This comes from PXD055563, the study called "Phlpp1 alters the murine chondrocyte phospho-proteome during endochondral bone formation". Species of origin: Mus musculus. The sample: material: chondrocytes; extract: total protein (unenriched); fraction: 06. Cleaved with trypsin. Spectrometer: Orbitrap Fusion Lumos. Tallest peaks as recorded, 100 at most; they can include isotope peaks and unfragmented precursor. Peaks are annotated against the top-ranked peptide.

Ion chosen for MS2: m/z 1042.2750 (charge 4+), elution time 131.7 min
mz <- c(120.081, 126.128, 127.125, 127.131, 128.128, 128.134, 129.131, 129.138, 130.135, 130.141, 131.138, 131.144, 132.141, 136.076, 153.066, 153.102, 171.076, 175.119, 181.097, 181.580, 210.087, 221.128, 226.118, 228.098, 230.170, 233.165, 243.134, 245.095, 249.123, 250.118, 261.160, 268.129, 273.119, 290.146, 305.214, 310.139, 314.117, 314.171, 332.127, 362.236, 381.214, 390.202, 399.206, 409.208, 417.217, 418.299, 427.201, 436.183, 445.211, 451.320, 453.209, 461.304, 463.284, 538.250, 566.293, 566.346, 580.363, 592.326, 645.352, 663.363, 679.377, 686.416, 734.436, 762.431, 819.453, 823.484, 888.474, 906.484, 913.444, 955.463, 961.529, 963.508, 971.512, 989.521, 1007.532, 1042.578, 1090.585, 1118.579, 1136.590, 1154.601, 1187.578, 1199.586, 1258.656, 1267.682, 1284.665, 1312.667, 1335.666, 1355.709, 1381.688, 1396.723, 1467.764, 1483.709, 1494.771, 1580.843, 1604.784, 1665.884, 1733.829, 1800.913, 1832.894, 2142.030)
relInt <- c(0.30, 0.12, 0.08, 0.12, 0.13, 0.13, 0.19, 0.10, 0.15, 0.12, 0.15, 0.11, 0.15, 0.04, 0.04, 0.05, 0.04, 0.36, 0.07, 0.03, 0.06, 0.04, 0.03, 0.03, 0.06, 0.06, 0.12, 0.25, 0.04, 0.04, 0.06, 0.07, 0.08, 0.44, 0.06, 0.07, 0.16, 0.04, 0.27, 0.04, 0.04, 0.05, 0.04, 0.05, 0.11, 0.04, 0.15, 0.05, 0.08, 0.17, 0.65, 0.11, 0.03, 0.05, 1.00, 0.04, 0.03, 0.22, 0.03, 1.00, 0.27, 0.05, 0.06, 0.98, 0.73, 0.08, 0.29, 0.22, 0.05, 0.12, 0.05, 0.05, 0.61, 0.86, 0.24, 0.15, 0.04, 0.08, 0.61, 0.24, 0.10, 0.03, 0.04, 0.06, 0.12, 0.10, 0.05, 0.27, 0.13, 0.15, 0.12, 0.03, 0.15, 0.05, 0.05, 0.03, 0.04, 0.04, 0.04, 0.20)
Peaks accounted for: 175.119 = y1 | 290.146 = y2 | 453.209 = y3 | 566.293 = y4 | 679.377 = y5 | 1187.578 = y9 | 1604.784 = y12 | 1733.829 = y13 | 1832.894 = y14 | 2142.030 = y17 | 362.236 = b1 | 463.284 = b2 | 592.326 = b3 | 663.363 = b4 | 762.431 = b5 | 819.453 = b6 | 906.484 = b7 | 1007.532 = b8 | 1154.601 = b9 | 1267.682 = b10 | 1396.723 = b11 | 1467.764 = b12 | 1580.843 = b13 | 1800.913 = b30++ | 273.119 = y2-NH3 | 436.183 = y3-NH3 | 645.352 = b4-H2O | 888.474 = b7-H2O | 989.521 = b8-H2O | 1136.590 = b9-H2O | 734.436 = a5 | 221.128 = internal TF-CO | 233.165 = internal FL-CO | 243.134 = internal LE | 245.095 = internal PM[Oxidation] | 249.123 = internal TF | 261.160 = internal FL | 310.139 = internal PPD | 314.117 = internal PM[Oxidation]S-H2O | 314.171 = internal LEA | 332.127 = internal PM[Oxidation]S | 390.202 = internal FLE | 409.208 = internal PPDV | 445.211 = internal IPM[Oxidation]S | 538.250 = internal PPDVE | 120.081 = imm. F | 136.076 = imm. Y | 305.214 = intact tag | 126.128 = reporter ion | 127.125 = reporter ion | 127.131 = reporter ion | 128.128 = reporter ion | 128.134 = reporter ion | 129.131 = reporter ion | 129.138 = reporter ion | 130.135 = reporter ion | 130.141 = reporter ion | 131.138 = reporter ion | 131.144 = reporter ion | 132.141 = reporter ion
Interpretation: [TMTpro]-GTEAVGSTFLEAIPM[Oxidation]SLPPDVEFNRPFLC[Trioxidation]ILYDR (0.65) or [TMTpro]-GTEAVGSTFLEAIP[Oxidation]MSLPPDVEFNRPFLC[Trioxidation]ILYDR (0.15) or another sequence or form (0.20)
Source protein: Alpha-1-antiproteinase (SERPINA1, P34955)
Observed mass: 4165.071 Da